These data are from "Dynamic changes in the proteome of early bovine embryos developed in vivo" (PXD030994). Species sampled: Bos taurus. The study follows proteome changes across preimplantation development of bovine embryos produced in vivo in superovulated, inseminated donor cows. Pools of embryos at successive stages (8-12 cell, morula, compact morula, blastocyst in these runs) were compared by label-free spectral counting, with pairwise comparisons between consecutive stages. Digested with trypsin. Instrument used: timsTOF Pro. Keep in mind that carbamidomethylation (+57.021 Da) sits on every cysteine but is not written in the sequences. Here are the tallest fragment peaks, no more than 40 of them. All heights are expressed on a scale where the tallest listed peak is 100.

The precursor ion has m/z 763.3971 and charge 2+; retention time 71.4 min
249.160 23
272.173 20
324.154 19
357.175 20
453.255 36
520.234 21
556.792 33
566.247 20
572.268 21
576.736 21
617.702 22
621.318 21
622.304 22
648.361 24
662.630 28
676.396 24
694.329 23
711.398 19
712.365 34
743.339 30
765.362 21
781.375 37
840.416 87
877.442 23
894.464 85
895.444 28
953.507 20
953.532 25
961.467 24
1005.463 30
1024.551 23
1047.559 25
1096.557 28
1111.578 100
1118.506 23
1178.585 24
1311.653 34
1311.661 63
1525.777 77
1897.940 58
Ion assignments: {"y10": 1111.578, "y7": 840.416, "y12": 1311.661, "y6": 712.365, "b9": 961.467, "y9": 1024.551, "y8": 953.507}
Peptide candidates:
#1 TLAESALQM[Oxidation]LYAAK 99%
Elemental formula: C67H112N16O22S
Calculated mass: 1524.7858 Da
Error: -4.0 ppm
Matched intensity: 27%
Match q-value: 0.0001
Source protein: Talin 2 (TLN2, F1MQI1)
Protein positions: 1780-1793
Residues the ladder does not order: T1-L2, A3-E4, L10-K14